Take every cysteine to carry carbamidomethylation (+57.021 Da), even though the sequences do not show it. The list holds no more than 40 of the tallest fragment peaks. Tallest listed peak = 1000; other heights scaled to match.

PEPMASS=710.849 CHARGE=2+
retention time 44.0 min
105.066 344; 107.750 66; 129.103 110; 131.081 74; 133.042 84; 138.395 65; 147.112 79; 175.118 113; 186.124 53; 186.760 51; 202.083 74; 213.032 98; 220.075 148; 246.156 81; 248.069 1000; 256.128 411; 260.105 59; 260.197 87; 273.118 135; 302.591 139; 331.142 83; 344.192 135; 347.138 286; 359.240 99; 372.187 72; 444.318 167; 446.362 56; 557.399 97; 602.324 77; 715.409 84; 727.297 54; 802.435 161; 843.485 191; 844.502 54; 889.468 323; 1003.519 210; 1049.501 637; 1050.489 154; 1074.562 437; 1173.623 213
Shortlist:
#1 ASGGVCSSLQDLAR [near certain]
Mods: only the fixed ones
Formula: C56H97N19O22S
Intensity explained: 35%
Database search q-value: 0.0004
Neutral mass: 1419.683 Da
Order not fixed by the main ion series: A1-G4, Q10-D11
Fragment ions:
a2 131.081
imm(C(cam)) 133.042
y1 175.118
int(SGG) 202.083
y2 246.156
b4 273.118
a5 344.192
int(VCS) 347.138
y3 359.240
b5 372.187
y5 602.324
y6 715.409
y7 802.435
y8 889.468
y9 1049.501

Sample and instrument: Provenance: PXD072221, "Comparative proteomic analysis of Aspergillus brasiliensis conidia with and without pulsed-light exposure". Biological source: Aspergillus brasiliensis CBS 101740. The sample: strain: CBS 101740; material: conidia; treatment: untreated control; dose: 0 J/cm2. Proteolysis: trypsin. The mass spectrometer used for acquisition was Q Exactive HF.